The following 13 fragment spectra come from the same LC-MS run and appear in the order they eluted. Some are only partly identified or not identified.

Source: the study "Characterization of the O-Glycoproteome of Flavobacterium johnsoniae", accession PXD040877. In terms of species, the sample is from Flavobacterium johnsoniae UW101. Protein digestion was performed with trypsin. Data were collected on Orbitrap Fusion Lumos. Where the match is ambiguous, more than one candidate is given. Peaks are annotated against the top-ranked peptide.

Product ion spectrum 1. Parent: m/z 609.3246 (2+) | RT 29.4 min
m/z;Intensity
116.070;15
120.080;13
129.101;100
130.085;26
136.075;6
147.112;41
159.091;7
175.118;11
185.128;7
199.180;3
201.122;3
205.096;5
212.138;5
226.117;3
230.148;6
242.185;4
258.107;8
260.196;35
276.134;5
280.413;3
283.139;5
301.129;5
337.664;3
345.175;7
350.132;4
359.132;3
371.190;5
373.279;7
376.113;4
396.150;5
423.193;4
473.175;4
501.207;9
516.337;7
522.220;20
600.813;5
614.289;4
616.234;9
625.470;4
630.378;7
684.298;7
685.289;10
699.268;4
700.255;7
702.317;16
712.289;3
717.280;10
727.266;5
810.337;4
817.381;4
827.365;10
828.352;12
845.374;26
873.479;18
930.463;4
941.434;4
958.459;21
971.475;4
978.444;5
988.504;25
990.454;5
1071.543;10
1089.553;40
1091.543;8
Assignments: 129.101: y1-H2O | 147.112: y1 | 1089.553: y9 | 260.196: y2 | 130.085: y1-NH3 | 845.374: b7 | 988.504: y8 | 958.459: b8 | 873.479: y7 | 702.317: b6 | 828.352: b7-NH3 | 1071.543: b9 | 827.365: b7-H2O | 685.289: b6-NH3 | 501.207: int. GWNE(+14.02) | 258.107: int. NE(+14.02) | 630.378: y5 | 516.337: y4 | 159.091: immonium W | 373.279: y3 | 345.175: b3 | 230.148: b2 | 371.190: int. NE(+14.02)I | 212.138: b2-H2O | 600.813: precursor-NH3(2+) | 301.129: int. WN | 930.463: a8 | 242.185: y2-H2O | 473.175: int. DGWN | 941.434: b8-NH3 | 971.475: y8-NH3 | 423.193: b7(2+) | 817.381: a7 | 359.132: int. DGW
Top hit: KTDGWNE(+14.02)ILK
Certainty: 90%
PTMs: methylation on E7 | Elemental formula: C55H88N14O17 | Protein match: beta-N-acetylhexosaminidase (Fjoh_4808, A5FAG5) | Protein positions: 369-378 | Organism: Flavobacterium johnsoniae | Order not fixed by the main ion series: G4-W5

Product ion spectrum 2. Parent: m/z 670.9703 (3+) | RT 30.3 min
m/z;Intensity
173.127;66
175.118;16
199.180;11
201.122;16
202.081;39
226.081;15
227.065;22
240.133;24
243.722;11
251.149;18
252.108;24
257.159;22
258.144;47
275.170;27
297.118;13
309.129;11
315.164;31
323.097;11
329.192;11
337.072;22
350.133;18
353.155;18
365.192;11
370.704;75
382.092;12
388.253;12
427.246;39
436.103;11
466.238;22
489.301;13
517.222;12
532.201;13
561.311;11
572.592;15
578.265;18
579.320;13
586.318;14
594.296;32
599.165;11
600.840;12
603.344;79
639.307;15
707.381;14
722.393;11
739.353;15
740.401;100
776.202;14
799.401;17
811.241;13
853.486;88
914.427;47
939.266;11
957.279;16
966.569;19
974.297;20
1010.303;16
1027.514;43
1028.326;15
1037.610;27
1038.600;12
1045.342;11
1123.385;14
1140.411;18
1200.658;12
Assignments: 740.401: y6 | 853.486: y7 | 603.344: y5 | 370.704: y6(2+) | 258.144: y2-NH3 | 427.246: y7(2+) | 1037.610: y9 | 275.170: y2 | 252.108: int. HN | 466.238: int. IHNT | 257.159: y2-H2O | 974.297: b8 | 966.569: y8 | 251.149: int. IH | 353.155: int. HNT | 1140.411: b10-H2O | 350.133: int. ADY | 957.279: b8-NH3 | 586.318: y5-NH3 | 811.241: b7 | 489.301: y4 | 1200.658: y10 | 388.253: y3 | 600.840: y10(2+) | 722.393: y6-H2O | 1045.342: b9 | 365.192: int. IHN
Top hit: EDNNQADYAIIHNTLQK + an aluminium ion in place of three protons (+23.958 Da) (site open)
Certainty: 90%
Protein match: DNA-directed RNA polymerase subunit beta (rpoB, A5FIJ3) | Protein positions: 297-313 | Organism: Flavobacterium johnsoniae

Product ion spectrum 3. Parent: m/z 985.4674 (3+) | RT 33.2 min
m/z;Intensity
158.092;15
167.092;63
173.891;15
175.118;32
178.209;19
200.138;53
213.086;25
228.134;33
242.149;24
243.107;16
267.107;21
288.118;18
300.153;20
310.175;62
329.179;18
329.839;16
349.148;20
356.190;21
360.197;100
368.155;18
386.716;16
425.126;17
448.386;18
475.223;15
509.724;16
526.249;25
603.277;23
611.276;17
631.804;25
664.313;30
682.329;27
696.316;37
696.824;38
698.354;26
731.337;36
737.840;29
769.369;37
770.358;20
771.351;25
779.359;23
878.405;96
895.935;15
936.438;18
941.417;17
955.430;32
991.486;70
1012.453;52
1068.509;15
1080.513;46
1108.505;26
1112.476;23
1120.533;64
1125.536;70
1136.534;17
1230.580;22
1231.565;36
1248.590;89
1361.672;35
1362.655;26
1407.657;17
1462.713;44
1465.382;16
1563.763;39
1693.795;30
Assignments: 360.197: y3 | 878.405: y7 | 1248.590: y10 | 1125.536: b9 | 991.486: y8 | 1120.533: y9 | 200.138: a2 | 1012.453: b8 | 1462.713: y12 | 1563.763: y13 | 696.824: b11(2+) 13C | 696.316: b11(2+) | 731.337: y6 | 1231.565: y10-NH3 | 1361.672: y11 | 228.134: b2 | 175.118: y1 | 664.313: b5 | 737.840: b12-H2O(2+) | 1108.505: b9-NH3 | 631.804: b10(2+) | 242.149: int. LQ | 603.277: y5 | 1230.580: y10-H2O | 356.190: b3 | 267.107: int. HE | 349.148: int. YNA | 368.155: int. HET | 941.417: b7 | 243.107: int. QN | 475.223: y4 | 158.092: y1-NH3
Top hit: NLQNH(+57.02)YNAIHETTIQELFQQDNAR
Certainty: 70%

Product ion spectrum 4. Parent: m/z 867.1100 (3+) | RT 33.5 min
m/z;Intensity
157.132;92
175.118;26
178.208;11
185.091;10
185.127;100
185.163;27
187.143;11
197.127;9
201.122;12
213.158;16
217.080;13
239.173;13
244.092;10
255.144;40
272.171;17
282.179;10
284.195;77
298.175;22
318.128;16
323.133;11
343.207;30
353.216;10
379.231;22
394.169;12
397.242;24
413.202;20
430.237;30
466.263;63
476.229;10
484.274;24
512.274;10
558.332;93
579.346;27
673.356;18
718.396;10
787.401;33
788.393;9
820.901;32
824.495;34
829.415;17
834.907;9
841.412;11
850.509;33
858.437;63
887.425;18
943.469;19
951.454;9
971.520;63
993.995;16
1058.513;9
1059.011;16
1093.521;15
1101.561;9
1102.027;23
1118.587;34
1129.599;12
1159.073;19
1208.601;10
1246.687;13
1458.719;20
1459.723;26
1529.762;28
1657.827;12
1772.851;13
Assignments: 185.127: b2 | 558.332: y5 | 157.132: a2 | 284.195: b3 | 971.520: y9 | 858.437: y8 | 1118.587: y10 | 787.401: y7 | 820.901: y15-NH3(2+) | 343.207: y3 | 430.237: y4 | 1529.762: y14 | 185.163: int. IV-CO | 1459.723: y13 13C | 175.118: y1 | 1102.027: y20(2+) | 1458.719: y13 | 943.469: y17(2+) | 673.356: y6 | 829.415: y15(2+) | 318.128: int. SET | 213.158: int. IV | 993.995: y18(2+) | 1059.011: y19(2+) 13C | 1093.521: y20-NH3(2+) | 217.080: int. SE | 1246.687: y11 | 1772.851: y16 | 1657.827: y15 | 201.122: int. LS | 841.412: y8-NH3 | 244.092: int. DQ | 185.091: int. SP | 1101.561: y10-NH3 | 1058.513: y19(2+)
Top hit: AIVLSETLDQAN(-17.03)DKFLANDKSPAR
Certainty: 70%

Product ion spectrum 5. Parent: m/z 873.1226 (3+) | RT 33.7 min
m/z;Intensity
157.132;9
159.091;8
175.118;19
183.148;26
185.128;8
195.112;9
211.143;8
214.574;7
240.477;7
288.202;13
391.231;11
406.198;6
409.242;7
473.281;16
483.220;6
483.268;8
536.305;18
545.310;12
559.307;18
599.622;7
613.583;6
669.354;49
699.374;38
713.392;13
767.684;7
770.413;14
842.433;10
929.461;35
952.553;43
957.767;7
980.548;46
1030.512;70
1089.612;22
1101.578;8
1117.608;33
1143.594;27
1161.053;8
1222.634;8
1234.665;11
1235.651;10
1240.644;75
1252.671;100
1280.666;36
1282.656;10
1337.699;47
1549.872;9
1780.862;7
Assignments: 1252.671: a11 | 1240.644: y11 | 1030.512: y9 | 669.354: y12(2+) | 1337.699: y12 | 980.548: b9 | 952.553: a9 | 699.374: y6 | 1280.666: b11 | 929.461: y8 | 1117.608: b10 | 1143.594: y10 | 183.148: int. PI-CO | 1089.612: a10 | 175.118: y1 | 559.307: b10(2+) | 473.281: y4 | 770.413: b7 | 288.202: y2 | 1235.651: y22-H2O(2+) | 842.433: y7 | 157.132: int. AI-CO | 195.112: int. PP | 1222.634: y11-H2O | 185.128: int. AI | 211.143: int. PI | 409.242: int. PPIT | 483.220: b5-H2O
Top hit: EGNSILRPIHYPPITSE(+14.02)PENAIR
Certainty: 70%
Competing matches: EGNSILRPIHYPPITSEPE(+14.02)NAIR (confidence 20%)
Protein match: 2OG-Fe(II) oxygenase (Fjoh_2839, A5FG14) | Protein positions: 168-190 | Organism: Flavobacterium johnsoniae

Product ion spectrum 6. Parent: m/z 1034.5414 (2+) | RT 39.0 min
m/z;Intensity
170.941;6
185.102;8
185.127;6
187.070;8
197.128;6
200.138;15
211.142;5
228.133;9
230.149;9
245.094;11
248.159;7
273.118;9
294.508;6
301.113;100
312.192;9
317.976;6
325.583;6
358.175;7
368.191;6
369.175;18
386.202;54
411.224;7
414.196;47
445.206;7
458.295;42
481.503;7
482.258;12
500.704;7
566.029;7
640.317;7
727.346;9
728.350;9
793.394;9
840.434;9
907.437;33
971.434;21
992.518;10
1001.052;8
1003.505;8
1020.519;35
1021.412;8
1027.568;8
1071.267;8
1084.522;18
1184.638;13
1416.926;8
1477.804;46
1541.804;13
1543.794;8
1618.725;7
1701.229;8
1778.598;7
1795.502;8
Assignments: 301.113: b3 | 386.202: a4 | 414.196: b4 | 1477.804: y14-CH4SO | 458.295: y4 | 1541.804: y14 | 1184.638: y11 | 230.149: y2-H2O | 312.192: int. PLT | 273.118: a3 | 187.070: b2 | 248.159: y2 | 445.206: int. PM(+15.99)LS | 358.175: int. IPM(+15.99)
Top hit: AN(+0.98)NLIPM(+15.99)LSAGFHNIPLTK
Certainty: 75%
Competing matches: ANN(+0.98)LIPM(+15.99)LSAGFHNIPLTK (confidence 10%)
Protein match: Probable malate:quinone oxidoreductase (mqo, A5FGX2) | Protein positions: 344-362 | Organism: Flavobacterium johnsoniae

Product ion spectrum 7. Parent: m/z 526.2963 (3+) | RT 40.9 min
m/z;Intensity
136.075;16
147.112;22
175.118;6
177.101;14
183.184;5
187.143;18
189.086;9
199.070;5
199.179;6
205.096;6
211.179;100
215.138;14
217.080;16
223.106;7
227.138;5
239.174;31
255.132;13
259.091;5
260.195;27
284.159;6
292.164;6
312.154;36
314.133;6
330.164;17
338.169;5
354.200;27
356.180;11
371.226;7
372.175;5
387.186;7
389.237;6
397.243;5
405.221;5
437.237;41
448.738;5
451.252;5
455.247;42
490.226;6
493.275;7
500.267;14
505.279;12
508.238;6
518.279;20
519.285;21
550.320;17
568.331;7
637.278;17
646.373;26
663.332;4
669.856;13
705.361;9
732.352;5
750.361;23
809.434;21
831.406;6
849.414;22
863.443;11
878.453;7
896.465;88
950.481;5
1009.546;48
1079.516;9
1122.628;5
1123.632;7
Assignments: 211.179: a2 | 896.465: y7 | 1009.546: y8 | 455.247: b4 | 437.237: b4-H2O | 312.154: int. LDT-H2O | 239.174: b2 | 354.200: b3 | 260.195: y2 | 646.373: y5 | 147.112: y1 | 809.434: y6 | 518.279: y4 | 187.143: int. TI-CO | 330.164: int. LDT | 550.320: b5-H2O | 217.080: int. DT | 136.075: immonium Y | 215.138: int. TI | 500.267: y4-H2O | 669.856: y11(2+) | 505.279: y8(2+) | 189.086: int. DT-CO | 371.226: y3-H2O | 568.331: b5 | 878.453: y7-H2O | 1123.632: y9 13C | 387.186: int. KEE | 508.238: int. SYKE | 389.237: y3 | 292.164: int. YK | 259.091: int. EE | 405.221: y6(2+) | 199.070: int. DT-H2O | 448.738: y7(2+) | 1122.628: y9 | 372.175: int. EEL
Top hit: (+26.02)-VLDTIISYKEELK
Certainty: 90%
PTMs: an acetaldehyde adduct on the N-terminus | Protein match: N5-carboxyaminoimidazole ribonucleotide mutase (purE, A5FMW3) | Protein positions: 137-149 | Organism: Flavobacterium johnsoniae | Order not fixed by the main ion series: V1-L2

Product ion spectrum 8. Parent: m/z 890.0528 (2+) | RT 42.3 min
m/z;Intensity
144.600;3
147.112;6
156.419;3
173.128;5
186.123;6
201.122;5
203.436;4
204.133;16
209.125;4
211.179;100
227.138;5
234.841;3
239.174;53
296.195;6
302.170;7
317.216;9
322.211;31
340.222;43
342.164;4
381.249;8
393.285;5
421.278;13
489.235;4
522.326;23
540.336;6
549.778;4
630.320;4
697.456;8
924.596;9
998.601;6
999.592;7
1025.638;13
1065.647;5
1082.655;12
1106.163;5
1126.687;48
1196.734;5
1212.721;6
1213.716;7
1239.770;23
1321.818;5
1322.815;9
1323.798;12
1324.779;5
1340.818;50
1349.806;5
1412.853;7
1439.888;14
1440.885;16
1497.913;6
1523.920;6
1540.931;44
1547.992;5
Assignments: 211.179: a2 | 239.174: b2 | 1340.818: y13 | 1126.687: y11 | 1540.931: y15 | 340.222: b3 | 322.211: b3-H2O | 1239.770: y12 | 522.326: b5-H2O | 204.133: y2 | 1440.885: y14 13C | 1439.888: y14 | 1025.638: y10 | 421.278: b4-H2O | 1082.655: b10 | 1323.798: y13-NH3 | 924.596: y9 | 1322.815: y13-H2O | 317.216: y3 | 697.456: y7 | 381.249: int. PGII | 302.170: int. TVT | 540.336: b5 | 1523.920: y15-NH3 | 186.123: y2-H2O | 147.112: y1 | 173.128: int. VT-CO | 1321.818: a13 | 201.122: int. VT | 1349.806: b13
Top hit: (+26.02)-LVTVTITTARPGIIIGK
Certainty: 85%
PTMs: an acetaldehyde adduct on the N-terminus | Protein match: Small ribosomal subunit protein uS3 (rpsC, A5FMZ4) | Protein positions: 62-78 | Organism: Flavobacterium johnsoniae | Order not fixed by the main ion series: L1-V2, A9-R10, P11-I13

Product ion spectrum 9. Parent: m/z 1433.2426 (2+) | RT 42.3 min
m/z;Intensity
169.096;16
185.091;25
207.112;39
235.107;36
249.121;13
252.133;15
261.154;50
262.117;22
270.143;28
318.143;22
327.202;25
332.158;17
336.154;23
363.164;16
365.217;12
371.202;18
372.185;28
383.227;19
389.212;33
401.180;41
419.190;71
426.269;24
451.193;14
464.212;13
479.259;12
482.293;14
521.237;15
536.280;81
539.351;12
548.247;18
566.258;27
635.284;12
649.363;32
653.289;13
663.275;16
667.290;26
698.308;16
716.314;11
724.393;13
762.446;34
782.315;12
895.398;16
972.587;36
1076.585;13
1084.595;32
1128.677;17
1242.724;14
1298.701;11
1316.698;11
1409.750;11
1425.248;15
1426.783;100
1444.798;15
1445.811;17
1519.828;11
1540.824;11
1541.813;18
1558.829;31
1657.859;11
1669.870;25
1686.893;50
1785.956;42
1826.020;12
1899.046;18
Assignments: 536.280: y5 | 419.190: b4-H2O | 1686.893: y14 | 261.154: y3 | 1785.956: y15 | 207.112: a2 | 235.107: b2 | 972.587: y9 | 762.446: y7 | 389.212: y4 | 649.363: y6 | 1084.595: y19(2+) | 1558.829: y13 | 372.185: y4-NH3 | 270.143: int. PAT | 566.258: b5-H2O | 1669.870: y14-NH3 | 336.154: b3 | 262.117: int. FN | 318.143: b3-H2O | 383.227: int. PATL | 1899.046: y16 | 371.202: y4-H2O | 1541.813: y13-NH3 | 1128.677: y10 | 1445.811: y12 13C | 363.164: int. TFN | 169.096: int. PA | 698.308: b6 | 252.133: int. PAT-H2O | 1444.798: y12 | 1242.724: y11 | 482.293: int. PATLV | 464.212: int. TTFN | 249.121: int. TF
Top hit: AYTTFNPATLVQNW(+15.99)NRPILIFQGGK
Certainty: 90%
PTMs: oxidation on W14 | Elemental formula: C133H201N35O36 | Protein match: Peptidase S9, prolyl oligopeptidase active site domain protein (Fjoh_0636, A5FM97) | Protein positions: 553-577 | Organism: Flavobacterium johnsoniae | Order not fixed by the main ion series: A1-Y2, T4-N6, P7-T9, P17-I18, G23-K25

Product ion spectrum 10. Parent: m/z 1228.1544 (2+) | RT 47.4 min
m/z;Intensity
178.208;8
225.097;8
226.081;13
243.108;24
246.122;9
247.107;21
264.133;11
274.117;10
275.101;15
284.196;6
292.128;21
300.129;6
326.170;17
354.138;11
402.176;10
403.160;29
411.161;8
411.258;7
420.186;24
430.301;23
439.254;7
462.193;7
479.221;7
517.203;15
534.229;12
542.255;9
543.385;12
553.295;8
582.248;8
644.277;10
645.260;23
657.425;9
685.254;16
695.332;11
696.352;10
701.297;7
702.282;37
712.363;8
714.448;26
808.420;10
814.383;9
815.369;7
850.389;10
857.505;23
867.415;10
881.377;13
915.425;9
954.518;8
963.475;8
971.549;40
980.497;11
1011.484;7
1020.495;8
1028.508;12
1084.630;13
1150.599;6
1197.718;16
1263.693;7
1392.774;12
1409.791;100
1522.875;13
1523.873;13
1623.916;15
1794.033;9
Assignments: 1409.791: y13 | 971.549: y9 | 702.282: b6-NH3 | 403.160: b3-NH3 | 714.448: y7 | 420.186: b3 | 243.108: int. QN | 430.301: y4 | 645.260: b5-NH3 | 857.505: y8 | 292.128: b2 | 326.170: int. LPD | 1197.718: y11 | 517.203: b4-NH3 | 275.101: b2-NH3 | 1623.916: y15 | 1523.873: y14 13C | 1084.630: y10 | 1522.875: y14 | 534.229: b4 | 543.385: y5 | 1392.774: y13-NH3 | 1028.508: b9-H2O | 264.133: a2 | 696.352: int. PDLINE(+14.02) | 644.277: b5-H2O | 402.176: b3-H2O | 274.117: b2-H2O | 1794.033: y17 | 657.425: y6 | 814.383: b7-H2O | 915.425: b8-H2O | 954.518: y9-NH3 | 553.295: int. PDLIN | 439.254: int. LPDL | 701.297: b6-H2O | 815.369: b7-NH3 | 300.129: int. NQG | 284.196: int. LGL
Top hit: QYQNQGLTLPDLINE(+14.02)GNLGLIK
Certainty: 90%
PTMs: methylation on E15 | Elemental formula: C109H179N29O35 | Protein match: RNA polymerase, sigma 70 subunit, RpoD family (Fjoh_1433, A5FK06) | Protein positions: 68-89 | Organism: Flavobacterium johnsoniae | Order not fixed by the main ion series: Q1-Y2, G6-L7, P10-D11, G19-K22

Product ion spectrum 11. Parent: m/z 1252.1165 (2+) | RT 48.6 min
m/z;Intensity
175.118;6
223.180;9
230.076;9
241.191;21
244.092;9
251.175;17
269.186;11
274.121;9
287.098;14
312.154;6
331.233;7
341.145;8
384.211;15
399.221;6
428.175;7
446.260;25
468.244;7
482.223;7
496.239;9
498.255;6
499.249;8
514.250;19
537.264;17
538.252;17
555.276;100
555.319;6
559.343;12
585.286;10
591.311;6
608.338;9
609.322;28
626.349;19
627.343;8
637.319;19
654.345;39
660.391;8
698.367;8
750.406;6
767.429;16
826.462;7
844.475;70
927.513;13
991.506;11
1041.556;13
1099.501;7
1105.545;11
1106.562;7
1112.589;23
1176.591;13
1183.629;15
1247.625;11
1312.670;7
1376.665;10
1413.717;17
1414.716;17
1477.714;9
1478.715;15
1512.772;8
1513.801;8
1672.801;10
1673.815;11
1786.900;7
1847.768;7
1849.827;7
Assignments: 555.276: b5 | 844.475: y8 | 654.345: b6 | 446.260: y4 | 1112.589: y11-CH4SO | 241.191: a2 | 514.250: int. PSTLD | 637.319: b6-NH3 | 626.349: a6 | 251.175: b2-H2O | 1414.716: y14-CH4SO 13C | 538.252: b5-NH3 | 1413.717: y14-CH4SO | 537.264: b5-H2O | 767.429: b7 | 1183.629: y12-CH4SO | 1478.715: y14 13C | 384.211: b3 | 287.098: int. DNG | 927.513: y9-CH4SO | 1041.556: y10-CH4SO | 1176.591: y11 | 559.343: y5 | 269.186: b2 | 1105.545: y10 | 1247.625: y12 | 991.506: y9 | 1376.665: y13 | 585.286: int. PSTLDA | 230.076: int. DN | 274.121: int. LC(+57.02) | 1477.714: y14 | 660.391: y6 | 331.233: y3 | 826.462: y8-H2O | 1312.670: y13-CH4SO | 498.255: b4 | 399.221: int. PSTL | 750.406: b7-NH3
Top hit: (+42.01)-LIDNGVLC(+57.02)VTEAANM(+15.99)PSTLDAIK
Certainty: 90%
PTMs: acetylation on the N-terminus, carbamidomethylation on C8 and oxidation on M15 | Elemental formula: C106H179N27O38S2 | Protein match: Glutamate dehydrogenase (Fjoh_0708, A5FM33) | Protein positions: 334-356 | Organism: Flavobacterium johnsoniae | Order not fixed by the main ion series: L1-I2, C8-V9, P16-S17, A21-K23

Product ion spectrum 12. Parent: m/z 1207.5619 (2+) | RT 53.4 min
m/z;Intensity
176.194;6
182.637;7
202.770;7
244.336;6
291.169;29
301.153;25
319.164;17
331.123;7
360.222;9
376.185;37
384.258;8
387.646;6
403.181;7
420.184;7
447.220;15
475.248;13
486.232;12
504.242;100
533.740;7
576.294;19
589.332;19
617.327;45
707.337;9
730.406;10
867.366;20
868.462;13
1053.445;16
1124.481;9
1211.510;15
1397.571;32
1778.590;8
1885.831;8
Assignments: 504.242: b5 | 617.327: b6 | 376.185: b3 | 1397.571: y12 | 291.169: a2 | 301.153: b2-H2O | 867.366: y7 | 576.294: y5 | 589.332: a6 | 319.164: b2 | 1053.445: y8 | 1211.510: y10 | 447.220: b4 | 475.248: y4 | 486.232: b5-H2O | 730.406: b7 | 1124.481: y9 | 360.222: y3 | 707.337: y6 | 331.123: int. TDN
Top hit: (+42.01)-IYGAGLLSSIGESAWC(+57.02)MTDNVK
Certainty: 90%
PTMs: acetylation on the N-terminus and carbamidomethylation on C16 | Elemental formula: C105H164N26O35S2 | Protein match: Aromatic amino acid hydroxylase (Fjoh_1902, A5FIM7) | Protein positions: 233-254 | Organism: Flavobacterium johnsoniae | Order not fixed by the main ion series: I1-Y2, S8-I10, G11-E12, N20-K22

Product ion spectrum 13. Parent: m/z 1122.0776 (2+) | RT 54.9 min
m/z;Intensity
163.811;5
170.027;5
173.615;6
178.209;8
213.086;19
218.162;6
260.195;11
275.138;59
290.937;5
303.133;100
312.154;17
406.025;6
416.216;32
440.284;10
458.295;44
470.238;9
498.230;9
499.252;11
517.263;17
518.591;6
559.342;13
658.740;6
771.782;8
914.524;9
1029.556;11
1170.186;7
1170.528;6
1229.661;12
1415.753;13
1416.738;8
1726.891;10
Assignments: 303.133: b2 | 275.138: a2 | 458.295: y4 | 416.216: b3 | 213.086: int. PD | 312.154: int. PDV | 517.263: b4 | 559.342: y5 | 1415.753: y13 | 1229.661: y12 | 260.195: y2 | 1029.556: y10 | 499.252: b4-H2O | 440.284: y4-H2O | 1726.891: y16 | 498.230: int. PDVW | 914.524: y9
Top hit: (+26.02)-FELTPDVWSIDGGQLTPTLK
Certainty: 85%
PTMs: an acetaldehyde adduct on the N-terminus | Protein match: AMP-dependent synthetase and ligase (Fjoh_4728, A5FAN8) | Protein positions: 552-571 | Organism: Flavobacterium johnsoniae | Order not fixed by the main ion series: F1-E2, P5-V7, S9-I10, G12-L15, P17-T18, L19-K20